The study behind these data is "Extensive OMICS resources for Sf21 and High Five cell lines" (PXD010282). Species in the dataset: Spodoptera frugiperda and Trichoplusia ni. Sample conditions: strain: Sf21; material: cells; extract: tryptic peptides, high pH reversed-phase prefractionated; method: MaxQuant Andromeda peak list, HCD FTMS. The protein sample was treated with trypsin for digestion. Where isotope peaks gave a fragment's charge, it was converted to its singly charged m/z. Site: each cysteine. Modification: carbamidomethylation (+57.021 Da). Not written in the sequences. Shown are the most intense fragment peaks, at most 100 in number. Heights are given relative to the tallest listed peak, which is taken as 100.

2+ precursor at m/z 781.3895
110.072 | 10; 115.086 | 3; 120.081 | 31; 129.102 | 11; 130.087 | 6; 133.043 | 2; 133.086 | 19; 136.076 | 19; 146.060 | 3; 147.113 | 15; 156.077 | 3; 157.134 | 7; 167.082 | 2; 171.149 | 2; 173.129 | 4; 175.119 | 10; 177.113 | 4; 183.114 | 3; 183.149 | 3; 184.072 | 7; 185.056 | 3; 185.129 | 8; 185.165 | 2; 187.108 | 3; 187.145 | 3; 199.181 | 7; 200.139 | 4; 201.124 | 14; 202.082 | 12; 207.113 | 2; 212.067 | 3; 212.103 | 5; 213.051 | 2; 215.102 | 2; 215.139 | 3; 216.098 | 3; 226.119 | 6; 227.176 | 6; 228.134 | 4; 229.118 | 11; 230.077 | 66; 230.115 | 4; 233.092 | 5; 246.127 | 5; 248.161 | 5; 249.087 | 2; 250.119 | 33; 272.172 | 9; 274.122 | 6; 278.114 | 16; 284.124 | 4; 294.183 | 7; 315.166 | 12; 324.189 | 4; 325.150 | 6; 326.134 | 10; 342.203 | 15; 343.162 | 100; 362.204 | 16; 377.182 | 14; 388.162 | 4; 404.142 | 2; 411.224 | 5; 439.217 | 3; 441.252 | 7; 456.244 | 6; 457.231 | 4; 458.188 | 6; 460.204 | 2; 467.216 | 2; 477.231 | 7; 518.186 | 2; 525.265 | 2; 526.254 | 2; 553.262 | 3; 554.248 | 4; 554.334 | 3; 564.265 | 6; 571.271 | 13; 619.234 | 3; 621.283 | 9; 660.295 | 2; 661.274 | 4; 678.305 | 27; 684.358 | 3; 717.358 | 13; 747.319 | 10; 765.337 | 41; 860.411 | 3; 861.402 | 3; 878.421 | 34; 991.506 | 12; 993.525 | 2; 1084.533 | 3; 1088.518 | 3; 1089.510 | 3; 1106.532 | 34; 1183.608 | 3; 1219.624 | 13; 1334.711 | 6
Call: NDLIDILSGGSDNTK
Reliability: 99%
Mods: none | Monoisotopic mass: 1560.7631 Da | Bond coverage: 13 of 14 | Precursor neutral mass: 1560.764 Da | Residues the ladder does not order: N1-D2
Peaks accounted for:
129.102: y1-H2O
130.087: y1-NH3
147.113: y1
173.129: LS-CO internal
183.114: LS-H2O internal
199.181: LI-CO internal
201.124: LS internal
202.082: a2
212.067: b2-H2O
213.051: b2-NH3
216.098: NT internal
227.176: LI internal
229.118: DL internal
230.077: b2
248.161: y2
315.166: a3
325.150: b3-H2O
326.134: b3-NH3
342.203: DLI internal
343.162: b3
362.204: y3
439.217: b4-NH3
456.244: b4
457.231: DLID internal
460.204: y4-NH3
477.231: y4
553.262: b5-H2O
554.248: b5-NH3
564.265: y5
571.271: b5
621.283: y6
660.295: y7-H2O
661.274: y7-NH3
678.305: y7
684.358: b6
765.337: y8
860.411: y9-H2O
861.402: y9-NH3
878.421: y9
991.506: y10
1088.518: y11-H2O
1089.510: y11-NH3
1106.532: y11
1219.624: y12